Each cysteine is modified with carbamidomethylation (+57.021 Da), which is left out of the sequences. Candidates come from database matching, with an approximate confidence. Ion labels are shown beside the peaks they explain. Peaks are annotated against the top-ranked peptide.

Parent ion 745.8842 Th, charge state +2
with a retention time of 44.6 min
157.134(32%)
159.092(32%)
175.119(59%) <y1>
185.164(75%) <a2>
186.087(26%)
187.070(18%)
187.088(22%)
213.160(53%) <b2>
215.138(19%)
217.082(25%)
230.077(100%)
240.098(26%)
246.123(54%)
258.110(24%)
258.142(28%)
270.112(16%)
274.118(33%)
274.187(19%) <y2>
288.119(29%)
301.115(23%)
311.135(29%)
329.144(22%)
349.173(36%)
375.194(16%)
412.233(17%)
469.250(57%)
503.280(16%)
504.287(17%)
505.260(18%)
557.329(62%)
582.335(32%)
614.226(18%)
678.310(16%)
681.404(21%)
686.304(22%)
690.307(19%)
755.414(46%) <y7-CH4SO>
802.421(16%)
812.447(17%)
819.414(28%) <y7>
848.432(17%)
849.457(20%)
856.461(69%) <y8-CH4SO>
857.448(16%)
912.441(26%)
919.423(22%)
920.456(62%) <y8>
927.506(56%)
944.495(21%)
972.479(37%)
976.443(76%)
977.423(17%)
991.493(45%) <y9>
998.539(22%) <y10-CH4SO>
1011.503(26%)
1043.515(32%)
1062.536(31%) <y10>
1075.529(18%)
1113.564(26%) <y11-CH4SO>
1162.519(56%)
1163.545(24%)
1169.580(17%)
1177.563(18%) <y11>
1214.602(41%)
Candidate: VLTDAATGNM[Oxidation]VQVR
Est. probability: 99%
Close rivals: none in contention
Precursor mass error: -1.4 ppm
Matched intensity: 27%
Cleavages seen: 8 of 13
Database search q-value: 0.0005
Protein's organism: Cupriavidus metallidurans
Measured neutral mass: 1489.754 Da
Order taken from the database: V1-L2, G8-Q12

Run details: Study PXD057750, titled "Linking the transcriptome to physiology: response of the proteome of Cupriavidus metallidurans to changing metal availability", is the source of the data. Sample organism: Cupriavidus metallidurans CH34. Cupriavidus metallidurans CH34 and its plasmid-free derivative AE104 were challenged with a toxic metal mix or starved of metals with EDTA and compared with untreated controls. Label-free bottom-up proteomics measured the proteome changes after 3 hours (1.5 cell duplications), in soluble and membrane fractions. Conditions of this sample: medium: Tris-buffered mineral salt medium with sodium gluconate. Peptides were produced with trypsin as the protease. Mass spectrometer Orbitrap Exploris 480, fragmentation HCD.